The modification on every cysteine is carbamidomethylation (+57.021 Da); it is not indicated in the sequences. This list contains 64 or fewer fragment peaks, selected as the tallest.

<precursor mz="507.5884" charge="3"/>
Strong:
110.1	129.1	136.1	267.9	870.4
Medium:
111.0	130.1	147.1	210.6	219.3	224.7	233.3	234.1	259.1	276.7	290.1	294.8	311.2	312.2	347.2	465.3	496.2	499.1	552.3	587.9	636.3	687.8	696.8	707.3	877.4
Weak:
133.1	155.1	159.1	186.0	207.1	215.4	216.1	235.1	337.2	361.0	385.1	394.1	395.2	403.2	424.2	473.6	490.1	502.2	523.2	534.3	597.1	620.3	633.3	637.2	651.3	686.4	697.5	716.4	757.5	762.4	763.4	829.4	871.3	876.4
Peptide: KAGAHSVYACELSK
P(correct): 0.99
Error: -1.3 ppm
Bonds covered: 10 of 13
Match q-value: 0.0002
Observed mass: 1519.743 Da
Order not shown by the fragments: A2-H5
Assigned peaks:
* 110.1 = H immonium
* 870.4 = y7
* 129.1 = y1-H2O or b3++
* 136.1 = Y immonium
* 707.3 = y6
* 234.1 = y2
* 636.3 = y5
* 147.1 = y1
* 696.8 = y13++
* 233.3 = b5++
* 687.8 = b13++ or y13-H2O++
* 465.3 = b5
* 347.2 = y3
* 276.7 = b6++
* 311.2 = b4-NH3
* 552.3 = b6
* 587.9 = b11++
* 534.3 = b6-H2O
* 523.2 = b10++
* 651.3 = b7
* 871.3 = y7 13C
* 637.2 = y5 13C
* 216.1 = y2-H2O

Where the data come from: The peptides result from digestion with trypsin. Mass spectrometer: Orbitrap Fusion Lumos. Expect fragment mass errors of up to 0.5 m/z.